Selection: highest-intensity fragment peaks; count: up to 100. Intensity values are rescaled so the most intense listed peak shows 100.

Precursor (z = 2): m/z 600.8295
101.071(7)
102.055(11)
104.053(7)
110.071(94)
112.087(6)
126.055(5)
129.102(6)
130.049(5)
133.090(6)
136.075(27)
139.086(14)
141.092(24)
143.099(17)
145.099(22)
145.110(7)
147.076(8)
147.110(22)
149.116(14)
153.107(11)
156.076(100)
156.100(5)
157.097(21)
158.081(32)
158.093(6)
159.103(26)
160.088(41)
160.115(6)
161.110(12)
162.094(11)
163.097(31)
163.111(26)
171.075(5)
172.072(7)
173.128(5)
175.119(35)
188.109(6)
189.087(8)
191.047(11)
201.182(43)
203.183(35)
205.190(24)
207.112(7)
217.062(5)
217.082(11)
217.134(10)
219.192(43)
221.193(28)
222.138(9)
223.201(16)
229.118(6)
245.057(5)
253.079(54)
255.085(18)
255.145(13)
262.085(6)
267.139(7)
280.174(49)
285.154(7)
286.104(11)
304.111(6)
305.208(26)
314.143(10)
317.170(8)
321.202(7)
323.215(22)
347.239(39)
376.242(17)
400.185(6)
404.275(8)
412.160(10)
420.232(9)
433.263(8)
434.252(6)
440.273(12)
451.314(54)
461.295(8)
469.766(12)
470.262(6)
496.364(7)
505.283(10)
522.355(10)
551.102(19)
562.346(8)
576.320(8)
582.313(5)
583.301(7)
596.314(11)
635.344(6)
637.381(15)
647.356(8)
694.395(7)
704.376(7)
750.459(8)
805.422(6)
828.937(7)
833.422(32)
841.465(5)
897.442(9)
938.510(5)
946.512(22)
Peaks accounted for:
y1	156.076
y2	255.145
b1	376.242
b2	505.283
b3	576.320
b4	647.356
b5	704.376
b6	833.422
b7	946.512
a6	805.422
immonium H	110.071
intact tag	305.208
Best match: [iTRAQ8plex]-AEAAGELVH
ID confidence: 99%
Elemental formula: C45[13C]7H85N14[15N]O17
Calculated mass: 1199.6453 Da
Precursor mass error: -0.7 ppm
Intensity explained: 21%
Cleavages seen: 8 of 8
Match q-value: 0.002
Protein match: Sphingomyelin phosphodiesterase (C7M84_010763, A0A423T323)
Termini: one end was not made by the enzyme
Order not shown by the fragments: none

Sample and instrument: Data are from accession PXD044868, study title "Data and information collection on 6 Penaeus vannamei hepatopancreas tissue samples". Material from Penaeus vannamei was analysed. Sample conditions: material: hepatopancreas; treatment: white spot syndrome virus infection; time: 12 h post infection. The protease used was trypsin. Mass spectrometer used: Q Exactive HF.